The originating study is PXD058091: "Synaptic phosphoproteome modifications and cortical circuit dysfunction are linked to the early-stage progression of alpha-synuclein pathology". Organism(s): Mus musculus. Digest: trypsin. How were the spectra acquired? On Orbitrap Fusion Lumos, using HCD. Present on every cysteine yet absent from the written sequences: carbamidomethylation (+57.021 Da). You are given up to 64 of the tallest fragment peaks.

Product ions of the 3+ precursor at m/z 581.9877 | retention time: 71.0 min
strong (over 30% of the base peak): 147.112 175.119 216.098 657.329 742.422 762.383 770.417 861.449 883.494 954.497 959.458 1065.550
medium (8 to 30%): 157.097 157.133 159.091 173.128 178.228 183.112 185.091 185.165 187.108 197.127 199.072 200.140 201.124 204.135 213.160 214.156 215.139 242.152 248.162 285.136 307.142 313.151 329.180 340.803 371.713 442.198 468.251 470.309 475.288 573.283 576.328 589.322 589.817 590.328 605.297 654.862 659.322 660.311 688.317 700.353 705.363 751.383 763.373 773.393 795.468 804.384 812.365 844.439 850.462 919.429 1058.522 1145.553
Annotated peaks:
| m/z | ion |
|---|---|
| 147.11 | y1 +K |
| 307.14 | y2 +C |
| 590.33 | y5 +GLI |
| 705.36 | y6 +N(deam) |
| 762.38 | y7 +G |
| 861.45 | y8 +V |
| 657.33 | b6 |
| 770.42 | b7 +I |
| 883.49 | b8 +L |
| 844.44 | y8-NH3 |
| 201.12 | a2 |
| 742.42 | a7 |
Peptide call: DLRSANILVGN(deam)GLICK (confidence 0.98)
Modified residues: deamidation on N11 | Molecular formula: C74H130N22O24S | Calculated monoisotopic mass: 1742.9349 Da | Error: +3.6 ppm | Explained intensity: 33% | Backbone bonds with an ion: 8 of 15 | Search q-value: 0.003 | Protein match: Tyrosine-protein kinase Fyn (Fyn, P39688) | Residues: 390-405 | Order not fixed by the main ion series: D1-N6, G12-I14